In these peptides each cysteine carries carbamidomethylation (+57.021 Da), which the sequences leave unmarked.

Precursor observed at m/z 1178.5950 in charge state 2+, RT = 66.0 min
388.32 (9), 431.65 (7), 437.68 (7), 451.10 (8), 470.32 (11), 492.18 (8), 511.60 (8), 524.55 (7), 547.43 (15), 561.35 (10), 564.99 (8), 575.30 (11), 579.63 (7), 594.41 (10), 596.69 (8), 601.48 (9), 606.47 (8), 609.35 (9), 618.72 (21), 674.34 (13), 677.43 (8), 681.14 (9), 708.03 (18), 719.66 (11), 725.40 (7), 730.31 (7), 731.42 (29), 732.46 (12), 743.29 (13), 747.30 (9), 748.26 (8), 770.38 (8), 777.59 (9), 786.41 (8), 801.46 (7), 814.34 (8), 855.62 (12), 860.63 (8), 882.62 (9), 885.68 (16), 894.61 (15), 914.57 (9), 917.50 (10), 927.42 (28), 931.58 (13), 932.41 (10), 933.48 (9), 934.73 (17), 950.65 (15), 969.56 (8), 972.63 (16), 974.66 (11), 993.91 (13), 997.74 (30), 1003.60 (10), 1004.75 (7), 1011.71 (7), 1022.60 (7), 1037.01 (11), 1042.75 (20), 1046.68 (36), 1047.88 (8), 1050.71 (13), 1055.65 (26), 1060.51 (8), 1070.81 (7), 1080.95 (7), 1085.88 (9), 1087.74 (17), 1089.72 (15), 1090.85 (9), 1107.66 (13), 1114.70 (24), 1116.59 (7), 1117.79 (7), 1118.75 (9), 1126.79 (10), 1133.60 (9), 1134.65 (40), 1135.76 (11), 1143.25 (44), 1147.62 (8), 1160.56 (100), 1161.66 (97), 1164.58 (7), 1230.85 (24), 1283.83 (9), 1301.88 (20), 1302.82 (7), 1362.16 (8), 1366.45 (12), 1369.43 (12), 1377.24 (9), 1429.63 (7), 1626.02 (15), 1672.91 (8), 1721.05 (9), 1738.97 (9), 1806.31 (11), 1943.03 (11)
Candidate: VINQQTEEIASTDPVLGPTTSR (90%)
Chemical formula: C99H166N28O38
Precursor error: -6.9 ppm
Intensity explained: 19%
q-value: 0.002
Observed mass: 2355.175 Da
Order taken from the database: V1-T6, S11-T12, P14-V15, P18-R22
Peak annotations:
y7+	731.42
b9+	1055.65
y12+	1230.85
y6+	618.72
y10+	1042.75
y13+	1301.88
y14++	708.03
b15+	1626.02
y7+ isotope	732.46
y5+	561.35
b10+	1126.79
b16+	1738.97
b16-H2O+	1721.05
y6-NH3+	601.48
a8+	914.57
y13-H2O+	1283.83
y16+	1672.91
y13+ isotope	1302.82
b13+	1429.63

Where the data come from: Sample from Myxococcus xanthus DK 1622. Proteomics of Myxococcus xanthus colony boundaries formed between wild-type DK1622 and the incompatible immunity mutant ΔMXAN_0049 on agar plates. Cells from the boundary zone are compared with cells from non-boundary interaction zones (DK1622 against DK1622 and ΔMXAN_0049 against ΔMXAN_0049), with three biological replicates each. Colony cells at interaction zone scraped from CTT agar, sonicated in PBS, reduced/alkylated, filter desalted, trypsin in-solution digest, ZipTip C18; nano-LC C18 (Reprosil) 120 min gradient, LTQ Orbitrap Velos Pro, DDA top10 CID. The sample: strain: DK1622; material: colony cells from interaction zone; medium: CTT agar (1.5%); pairing: wild type with wild type (non-boundary); genotype: wild type. The proteins underwent trypsin digestion. Mass spectrometer LTQ Orbitrap Velos, fragmentation CID. Fragments were measured at unit resolution, so match them within 0.5 m/z.